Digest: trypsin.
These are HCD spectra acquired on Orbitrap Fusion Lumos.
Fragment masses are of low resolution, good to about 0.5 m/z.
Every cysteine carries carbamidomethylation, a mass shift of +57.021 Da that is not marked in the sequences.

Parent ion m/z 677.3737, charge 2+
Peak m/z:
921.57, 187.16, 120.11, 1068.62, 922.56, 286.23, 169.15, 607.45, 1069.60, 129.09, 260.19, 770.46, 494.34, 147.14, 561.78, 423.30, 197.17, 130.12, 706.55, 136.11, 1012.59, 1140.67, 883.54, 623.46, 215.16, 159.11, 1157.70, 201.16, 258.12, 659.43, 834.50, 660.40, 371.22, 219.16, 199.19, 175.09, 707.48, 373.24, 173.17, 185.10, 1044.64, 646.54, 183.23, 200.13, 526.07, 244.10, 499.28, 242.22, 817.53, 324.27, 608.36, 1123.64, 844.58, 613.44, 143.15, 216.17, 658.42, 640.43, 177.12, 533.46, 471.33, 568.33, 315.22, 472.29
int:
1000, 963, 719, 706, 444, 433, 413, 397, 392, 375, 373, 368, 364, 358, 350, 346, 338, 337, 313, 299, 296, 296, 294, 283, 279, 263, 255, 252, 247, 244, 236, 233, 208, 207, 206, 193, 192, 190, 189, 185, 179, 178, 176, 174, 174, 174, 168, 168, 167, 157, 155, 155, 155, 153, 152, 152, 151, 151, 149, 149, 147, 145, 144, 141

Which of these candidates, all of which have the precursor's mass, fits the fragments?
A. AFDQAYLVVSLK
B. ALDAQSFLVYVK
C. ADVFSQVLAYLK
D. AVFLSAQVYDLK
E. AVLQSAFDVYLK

C
Series b and y, matched ions: 6 for A, 4 for B, 11 for C, 2 for D and 5 for E.

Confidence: 0.99
Identified fragments:
ion	m/z
y1	147.14
y2	260.19
y3	423.30
y4	494.34
y5	607.45
y6	706.55
y7	834.50
y8	921.57
y9	1068.62
b2	187.16
b3	286.23
y1-H2O	129.09
y2-H2O	242.22
y7-NH3	817.53
b2-H2O	169.15
a2	159.11
a3	258.12
imm F	120.11
imm Y	136.11
y5 isotope	608.36
y8 isotope	922.56
y9 isotope	1069.60